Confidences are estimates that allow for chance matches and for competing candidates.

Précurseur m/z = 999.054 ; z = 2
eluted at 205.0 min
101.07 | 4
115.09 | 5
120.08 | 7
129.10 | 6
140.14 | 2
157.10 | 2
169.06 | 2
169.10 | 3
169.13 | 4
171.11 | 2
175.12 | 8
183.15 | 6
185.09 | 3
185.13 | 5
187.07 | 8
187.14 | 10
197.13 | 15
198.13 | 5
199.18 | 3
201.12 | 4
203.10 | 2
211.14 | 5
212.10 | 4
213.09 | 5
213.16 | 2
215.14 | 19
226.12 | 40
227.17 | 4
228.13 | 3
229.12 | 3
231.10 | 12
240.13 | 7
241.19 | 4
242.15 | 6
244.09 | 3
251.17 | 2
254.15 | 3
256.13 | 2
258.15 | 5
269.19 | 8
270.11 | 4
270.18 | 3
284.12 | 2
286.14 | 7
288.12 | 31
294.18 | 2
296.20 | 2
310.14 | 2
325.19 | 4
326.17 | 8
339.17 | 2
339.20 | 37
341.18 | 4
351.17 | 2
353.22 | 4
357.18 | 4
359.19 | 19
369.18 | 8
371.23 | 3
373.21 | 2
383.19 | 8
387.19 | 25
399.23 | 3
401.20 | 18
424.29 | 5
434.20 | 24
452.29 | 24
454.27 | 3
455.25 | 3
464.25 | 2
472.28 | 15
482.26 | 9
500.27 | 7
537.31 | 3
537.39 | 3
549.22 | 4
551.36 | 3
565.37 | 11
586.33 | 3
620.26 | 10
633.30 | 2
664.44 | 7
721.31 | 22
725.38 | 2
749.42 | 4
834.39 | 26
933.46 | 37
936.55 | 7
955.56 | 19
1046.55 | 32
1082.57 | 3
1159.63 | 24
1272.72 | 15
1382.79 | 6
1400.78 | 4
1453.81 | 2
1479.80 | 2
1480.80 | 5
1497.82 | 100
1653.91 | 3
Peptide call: ITEGVPQLLIVLTADRSGD
Probability correct: 0.99
Other contenders: n/a
PTMs: none
Calculated mass: 1996.0841 Da
Explained intensity: 75%
Bonds covered: 14 of 18
Protein match: Collagen alpha-3(VI) chain (COL6A3, P12111)
Residues: 1128-1146
Neutral mass: 1996.093 Da
Order not fixed by the main ion series: I1-T2, R16-D19
Peaks accounted for: [(434.20, "y4"), (549.22, "y5"), (620.26, "y6"), (721.31, "y7"), (834.39, "y8"), (933.46, "y9"), (1046.55, "y10"), (1159.63, "y11"), (1272.72, "y12"), (1400.78, "y13"), (1497.82, "y14"), (749.42, "y14(2+)"), (1653.91, "y16"), (215.14, "b2"), (401.20, "b4"), (500.27, "b5"), (725.38, "b7"), (1479.80, "y14-H2O"), (1480.80, "y14-NH3"), (197.13, "b2-H2O"), (326.17, "b3-H2O"), (383.19, "b4-H2O"), (482.26, "b5-H2O"), (187.14, "a2"), (373.21, "a4"), (472.28, "a5"), (129.10, "internal GV-CO"), (157.10, "internal GV"), (169.06, "internal EG-H2O"), (187.07, "internal EG"), (198.13, "internal PQ-CO"), (199.18, "internal LL-CO"), (203.10, "internal TE-CO"), (213.09, "internal TE-H2O"), (213.16, "internal IV"), (226.12, "internal PQ"), (227.17, "internal LL"), (231.10, "internal TE"), (242.15, "internal QL"), (254.15, "internal GVP"), (270.11, "internal TEG-H2O"), (286.14, "internal EGV"), (288.12, "internal TEG"), (325.19, "internal VPQ"), (339.20, "internal PQL"), (387.19, "internal TEGV"), (452.29, "internal PQLL"), (565.37, "internal PQLLI"), (664.44, "internal PQLLIV"), (101.07, "Q immonium")]

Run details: The sample was obtained from Homo sapiens. Sample details: material: breast tumour tissue (FFPE) spiked with super-SILAC mix. Which fragmentation method? HCD.